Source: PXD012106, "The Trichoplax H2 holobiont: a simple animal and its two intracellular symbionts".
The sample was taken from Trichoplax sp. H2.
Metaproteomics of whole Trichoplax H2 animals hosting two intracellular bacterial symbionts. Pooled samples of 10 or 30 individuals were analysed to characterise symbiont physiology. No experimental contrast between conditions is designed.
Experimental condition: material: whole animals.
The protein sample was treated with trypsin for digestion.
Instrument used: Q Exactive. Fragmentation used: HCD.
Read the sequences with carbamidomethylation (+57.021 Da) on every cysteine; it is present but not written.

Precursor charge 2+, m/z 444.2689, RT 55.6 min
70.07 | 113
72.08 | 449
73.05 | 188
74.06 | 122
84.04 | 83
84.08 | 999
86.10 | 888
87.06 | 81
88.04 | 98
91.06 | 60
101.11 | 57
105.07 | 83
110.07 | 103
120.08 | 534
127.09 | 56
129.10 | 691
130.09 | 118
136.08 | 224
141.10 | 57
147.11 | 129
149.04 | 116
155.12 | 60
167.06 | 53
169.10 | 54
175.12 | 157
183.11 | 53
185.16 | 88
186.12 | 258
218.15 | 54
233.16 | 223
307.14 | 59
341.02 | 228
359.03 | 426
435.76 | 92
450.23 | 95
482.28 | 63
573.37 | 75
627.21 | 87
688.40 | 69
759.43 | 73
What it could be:
- KADALTLR - confident
Calculated monoisotopic mass: 886.5236 Da
Error: -0.4 ppm
Explained intensity: 36%
Bond coverage: 4 of 7
Protein: V-type proton ATPase subunit D (TRIADDRAFT_63587, B3RJZ5)
Neutral mass: 886.523 Da
Order not fixed by the main ion series: A4-L7
Fragment ions: 74.06 Imm-T, 84.08 Imm-K-NH3, 86.10 Imm-L/I, 88.04 Imm-D, 101.11 a1, 175.12 y1, 183.11 b2-NH3, 435.76 precursor-NH3^2, 573.37 y5, 688.40 y6, 759.43 y7